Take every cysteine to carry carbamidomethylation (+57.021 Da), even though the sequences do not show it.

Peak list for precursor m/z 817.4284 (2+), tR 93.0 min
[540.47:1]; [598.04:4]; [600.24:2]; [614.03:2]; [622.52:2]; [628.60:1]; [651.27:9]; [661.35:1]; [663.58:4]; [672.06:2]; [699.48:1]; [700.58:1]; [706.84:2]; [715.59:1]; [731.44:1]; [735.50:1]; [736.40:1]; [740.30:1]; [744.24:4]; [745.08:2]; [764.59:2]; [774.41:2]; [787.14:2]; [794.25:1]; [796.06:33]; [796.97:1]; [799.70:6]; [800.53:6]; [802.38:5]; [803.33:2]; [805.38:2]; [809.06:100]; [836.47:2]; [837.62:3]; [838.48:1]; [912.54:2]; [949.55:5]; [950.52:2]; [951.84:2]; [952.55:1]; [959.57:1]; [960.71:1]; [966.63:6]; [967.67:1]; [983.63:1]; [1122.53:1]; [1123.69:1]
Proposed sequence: [Carbamyl]-RARQMALLPYVSGE
Conf.: 0.65
Competing matches: something unlisted, 0.35
Measured neutral mass: 1632.842 Da
Ion assignments:
651.27 y6
966.63 b8-NH3
967.67 b8-NH3 iso1

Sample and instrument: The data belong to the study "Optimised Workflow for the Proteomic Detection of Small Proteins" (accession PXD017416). Sample: Bacillus subtilis subsp. subtilis str. 168. Sample conditions: strain: 168 trp+; material: cells; extract: Lys-C digest; method: LTQ Orbitrap Elite, CID. Fragmentation technique: CID. Fragment m/z values are accurate only to about 0.5.